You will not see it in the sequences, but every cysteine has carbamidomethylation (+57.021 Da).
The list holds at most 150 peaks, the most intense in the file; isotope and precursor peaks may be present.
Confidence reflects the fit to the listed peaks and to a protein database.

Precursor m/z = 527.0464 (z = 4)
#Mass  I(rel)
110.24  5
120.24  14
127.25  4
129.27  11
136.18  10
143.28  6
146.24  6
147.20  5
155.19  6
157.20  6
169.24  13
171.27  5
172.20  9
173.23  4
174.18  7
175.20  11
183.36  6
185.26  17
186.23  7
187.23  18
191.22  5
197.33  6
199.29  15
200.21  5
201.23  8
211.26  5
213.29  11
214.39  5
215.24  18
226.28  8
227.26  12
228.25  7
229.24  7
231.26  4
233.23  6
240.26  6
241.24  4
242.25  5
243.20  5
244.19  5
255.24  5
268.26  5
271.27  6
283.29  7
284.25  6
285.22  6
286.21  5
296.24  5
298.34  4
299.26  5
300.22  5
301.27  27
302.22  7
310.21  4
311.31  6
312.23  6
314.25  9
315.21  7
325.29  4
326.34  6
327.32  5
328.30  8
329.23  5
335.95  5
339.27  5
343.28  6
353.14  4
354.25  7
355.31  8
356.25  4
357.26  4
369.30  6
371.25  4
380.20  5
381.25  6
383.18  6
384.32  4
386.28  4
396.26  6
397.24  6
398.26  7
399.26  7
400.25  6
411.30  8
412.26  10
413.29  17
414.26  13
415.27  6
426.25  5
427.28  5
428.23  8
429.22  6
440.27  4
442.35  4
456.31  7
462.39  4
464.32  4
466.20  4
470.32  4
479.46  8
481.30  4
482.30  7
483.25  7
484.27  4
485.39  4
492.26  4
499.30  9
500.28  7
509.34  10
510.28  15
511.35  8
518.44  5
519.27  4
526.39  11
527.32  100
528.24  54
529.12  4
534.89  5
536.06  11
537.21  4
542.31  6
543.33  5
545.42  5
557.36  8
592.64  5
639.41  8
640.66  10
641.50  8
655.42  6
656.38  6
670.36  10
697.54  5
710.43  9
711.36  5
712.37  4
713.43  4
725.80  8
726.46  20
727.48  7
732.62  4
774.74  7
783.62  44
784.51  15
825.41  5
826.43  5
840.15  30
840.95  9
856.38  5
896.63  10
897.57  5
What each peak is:
- y1+ +R, 175.20
- y3+ +TH, 413.29
- y5+ +LI, 639.41
- y6+ +A, 710.43
- y14++, 783.62
- y15++ +I, 840.15
- b2+ +VD, 215.24
- b3+ +V, 314.25
- b4+ +L, 427.28
- b6+ +IN(+0.98), 655.42
- a2+, 187.23
- imm. H, 110.24
- y6+ 13C, 711.36
Ranking:
* VDVLIN(+0.98)GERVDALALITHR (prob. 0.90)
Modified residues: deamidation on N6
Share of listed intensity explained: 15%
Bonds covered: 9 of 18
Protein match: Elongation factor 4 (lepA, P60787)
Residues: 483-501
Organism: Escherichia coli

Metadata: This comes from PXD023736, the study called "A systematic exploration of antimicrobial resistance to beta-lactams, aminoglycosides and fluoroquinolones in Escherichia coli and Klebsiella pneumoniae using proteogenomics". Species: Escherichia coli. Overnight Mueller-Hinton II broth cultures pelleted; lysis in deoxycholate buffer with heat and sonication, reduction, alkylation, acetone precipitation, trypsin digestion; nano-LC C18 90-min gradient, Orbitrap Fusion Lumos DDA, HCD with ion trap MS/MS. Conditions of this sample: material: cell pellet; medium: Mueller-Hinton II broth; time: overnight culture. The digesting enzyme was trypsin. Spectra from Orbitrap Fusion Lumos, fragmentation method HCD. Fragment tolerance: 0.5 m/z.